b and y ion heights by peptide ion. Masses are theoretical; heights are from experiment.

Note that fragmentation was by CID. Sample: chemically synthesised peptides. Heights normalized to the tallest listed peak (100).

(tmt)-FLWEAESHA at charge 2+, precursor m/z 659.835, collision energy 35
227.114 17 y2
314.146 24 y3
377.239 9 b1
443.188 5 y4
490.323 15 b2
514.226 20 y5
615.311 77 b8²⁺
643.268 5 y6
676.402 13 b3
805.445 56 b4
829.348 7 y7
876.482 30 b5
942.432 6 y8
1005.524 96 b6
1092.556 100 b7

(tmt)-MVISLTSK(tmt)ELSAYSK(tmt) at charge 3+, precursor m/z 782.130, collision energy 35
313.689 2 y3²⁺
361.211 32 b1
376.276 21 y1
460.279 36 b2
463.308 27 y2
573.363 26 b3
626.371 32 y3
659.912 20 b8²⁺
660.395 30 b4
692.416 10 y8²⁺
697.408 30 y4
724.433 100 b9²⁺
735.932 16 y9²⁺
773.479 10 b5
784.440 7 y5
786.456 10 y10²⁺
824.491 47 b11²⁺
842.998 12 y11²⁺
860.010 23 b12²⁺
874.527 11 b6
886.514 72 y12²⁺
897.524 32 y6
941.542 29 b13²⁺
943.056 49 y13²⁺
961.559 5 b7
985.058 9 b14²⁺
992.590 68 y14²⁺
1026.567 18 y7
1318.817 1 b8
1383.825 1 y8
1447.859 2 b9
1470.857 1 y9
1560.943 2 b10
1571.905 2 y10

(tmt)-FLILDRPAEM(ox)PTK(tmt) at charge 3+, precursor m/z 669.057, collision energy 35
494.313 75 b6²⁺
574.376 50 y3
587.826 100 y8²⁺
642.879 75 b9²⁺
701.882 25 y10²⁺
716.491 25 b4
758.424 25 y11²⁺
814.966 50 y12²⁺
831.518 75 b5

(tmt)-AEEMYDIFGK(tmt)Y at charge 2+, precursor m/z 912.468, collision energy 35
301.207 4 b1
430.250 13 b2
539.339 6 y2
559.292 24 b3
596.361 22 y3
690.333 19 b4
743.429 34 y4
821.931 78 b10²⁺
853.396 15 b5
856.513 79 y5
968.423 100 b6
971.540 22 y6
1081.507 26 b7
1134.603 21 y7
1228.576 17 b8
1265.644 22 y8
1285.597 7 b9
1394.686 13 y9
1523.729 10 y10